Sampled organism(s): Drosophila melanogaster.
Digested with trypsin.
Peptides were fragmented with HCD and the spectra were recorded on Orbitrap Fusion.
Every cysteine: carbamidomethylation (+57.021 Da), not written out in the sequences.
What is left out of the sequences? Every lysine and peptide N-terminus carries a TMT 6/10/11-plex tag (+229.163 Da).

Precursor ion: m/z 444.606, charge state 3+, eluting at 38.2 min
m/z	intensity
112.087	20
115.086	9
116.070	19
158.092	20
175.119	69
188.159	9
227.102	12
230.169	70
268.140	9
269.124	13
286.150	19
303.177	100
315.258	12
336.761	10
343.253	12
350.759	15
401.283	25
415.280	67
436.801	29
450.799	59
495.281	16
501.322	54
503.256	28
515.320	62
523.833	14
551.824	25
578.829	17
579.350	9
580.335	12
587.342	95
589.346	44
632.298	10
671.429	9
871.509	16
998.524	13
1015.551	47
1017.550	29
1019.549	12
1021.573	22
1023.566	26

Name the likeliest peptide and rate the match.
{"LKEAEQR": "almost certain"}

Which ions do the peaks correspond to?
y1 = 175.119, y2 = 303.177, y4 = 503.256, y5 = 632.298, y6^2 = 495.281, b1 = 343.253, b2^2 = 350.759, b3^2 = 415.280, b4^2 = 450.799, b5^2 = 515.320, b6^2 = 579.350, y1-17 = 158.092, y2-17 = 286.150, a1 = 315.258, immonium R-17 = 112.087, intact tag = 230.169

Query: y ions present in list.
y1, y2, y4, y5 and y6.

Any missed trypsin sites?
The chain stayed uncut after K2, which makes 1.